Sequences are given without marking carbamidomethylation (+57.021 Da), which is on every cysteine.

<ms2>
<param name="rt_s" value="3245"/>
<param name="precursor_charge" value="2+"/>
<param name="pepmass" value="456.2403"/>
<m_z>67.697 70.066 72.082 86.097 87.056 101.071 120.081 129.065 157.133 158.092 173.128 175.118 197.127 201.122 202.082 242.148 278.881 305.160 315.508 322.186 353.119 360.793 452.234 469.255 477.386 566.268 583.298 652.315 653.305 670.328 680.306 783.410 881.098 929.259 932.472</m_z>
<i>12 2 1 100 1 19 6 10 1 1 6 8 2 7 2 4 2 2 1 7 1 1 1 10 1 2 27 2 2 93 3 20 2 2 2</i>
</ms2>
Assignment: GALSNFFR (prob. 0.99)
Modifications: none; Precursor mass error: -0.1 ppm; Matched intensity: 90%; Order not shown by the fragments: G1-A2
Peak assignments: 86.097 is imm. L/I | 670.328 is y5 | 583.298 is y4 | 783.410 is y6 | 101.071 is a2 | 469.255 is y3 | 129.065 is b2 | 175.118 is y1 | 201.122 is internal-LS | 322.186 is y2 | 173.128 is internal-LS-CO | 120.081 is imm. F | 242.148 is b3 | 652.315 is y5-H2O | 653.305 is y5-NH3 | 202.082 is internal-SN | 305.160 is y2-NH3 | 566.268 is y4-NH3 | 158.092 is y1-NH3 | 87.056 is imm. N

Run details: The sample originates from Paramecium tetraurelia. Proteolysis was carried out with trypsin. The mass spectrometer used for acquisition was timsTOF Pro 2.